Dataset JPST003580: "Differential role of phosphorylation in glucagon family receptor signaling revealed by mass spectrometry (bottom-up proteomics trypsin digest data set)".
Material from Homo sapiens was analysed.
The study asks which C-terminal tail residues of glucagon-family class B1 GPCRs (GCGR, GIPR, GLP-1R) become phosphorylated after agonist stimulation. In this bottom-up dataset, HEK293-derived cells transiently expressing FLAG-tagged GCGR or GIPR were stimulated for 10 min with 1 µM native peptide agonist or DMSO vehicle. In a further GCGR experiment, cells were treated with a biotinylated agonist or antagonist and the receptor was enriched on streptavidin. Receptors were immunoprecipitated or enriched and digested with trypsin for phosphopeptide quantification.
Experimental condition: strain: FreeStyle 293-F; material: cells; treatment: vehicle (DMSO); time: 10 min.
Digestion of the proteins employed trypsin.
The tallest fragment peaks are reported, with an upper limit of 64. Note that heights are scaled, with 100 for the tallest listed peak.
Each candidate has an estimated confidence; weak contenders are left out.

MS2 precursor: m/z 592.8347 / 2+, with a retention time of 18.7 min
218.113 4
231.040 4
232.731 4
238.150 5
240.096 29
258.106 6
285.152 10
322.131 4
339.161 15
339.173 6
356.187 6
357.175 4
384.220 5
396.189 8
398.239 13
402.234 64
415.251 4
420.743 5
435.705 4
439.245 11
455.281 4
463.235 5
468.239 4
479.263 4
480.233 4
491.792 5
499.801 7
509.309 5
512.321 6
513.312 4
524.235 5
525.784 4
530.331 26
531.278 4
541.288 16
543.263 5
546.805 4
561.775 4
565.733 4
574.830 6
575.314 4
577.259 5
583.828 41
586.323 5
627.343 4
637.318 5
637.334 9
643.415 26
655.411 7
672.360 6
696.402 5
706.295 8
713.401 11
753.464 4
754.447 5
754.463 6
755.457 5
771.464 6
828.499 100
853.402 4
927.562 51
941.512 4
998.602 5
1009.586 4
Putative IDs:
1. E[Carbamidomethyl]AVGQLKPTGK, probability 60%
2. [Carbamidomethyl]-EAVGQLKPTGK, probability 30%
The doubt is over which residue is modified.
Protein's organism: Homo sapiens
Measured neutral mass: 1183.655 Da
Peak labels for the leading candidate:
mz,ion
828.499,y8
402.234,y4
927.562,y9
583.828,prec-H2O^2+
240.096,b2-H2O
530.331,y5
643.415,y6
339.161,b3-H2O
398.239,internal VGQL
637.334,b6-H2O
396.189,b4-H2O
499.801,y10^2+
512.321,y5-H2O
258.106,b2
771.464,y7
998.602,y10
754.447,y7-NH3
384.220,y4-H2O
753.464,y7-H2O
357.175,b3
455.281,y9-H2O^2+
513.312,y5-NH3